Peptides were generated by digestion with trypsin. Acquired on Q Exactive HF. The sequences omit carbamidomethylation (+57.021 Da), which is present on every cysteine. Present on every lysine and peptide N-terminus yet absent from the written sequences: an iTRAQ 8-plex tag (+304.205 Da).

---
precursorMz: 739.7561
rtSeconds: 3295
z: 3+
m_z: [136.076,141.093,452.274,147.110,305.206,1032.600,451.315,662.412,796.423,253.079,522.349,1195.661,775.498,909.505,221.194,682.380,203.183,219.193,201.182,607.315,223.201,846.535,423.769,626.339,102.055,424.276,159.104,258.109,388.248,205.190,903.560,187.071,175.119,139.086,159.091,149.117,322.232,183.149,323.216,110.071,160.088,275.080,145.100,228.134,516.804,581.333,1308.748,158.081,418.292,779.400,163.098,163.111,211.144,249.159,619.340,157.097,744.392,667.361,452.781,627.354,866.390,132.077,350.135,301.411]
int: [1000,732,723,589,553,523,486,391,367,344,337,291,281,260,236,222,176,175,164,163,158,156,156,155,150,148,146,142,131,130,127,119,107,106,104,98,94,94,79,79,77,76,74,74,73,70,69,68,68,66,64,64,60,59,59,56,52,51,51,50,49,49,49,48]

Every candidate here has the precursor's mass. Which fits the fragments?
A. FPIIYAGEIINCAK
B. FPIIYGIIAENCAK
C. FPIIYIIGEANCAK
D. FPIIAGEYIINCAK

D
Matched ions (b and y): 10 for A, 7 for B, 7 for C and 13 for D.

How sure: 99%
Identified fragments:
imm E 102.055
imm Y 136.076
internal PI-CO 183.149
internal GE 187.071
internal PI 211.144
internal IN 228.134
internal NC 275.080
internal GEY 350.135
a1 424.276
y1 451.315
b1 452.274
y2 522.349
b3 662.412
y3 682.380
b4 775.498
y4-NH3 779.400
y4 796.423
b5 846.535
b6 903.560
y5 909.505
b7 1032.600
b8 1195.661
b9 1308.748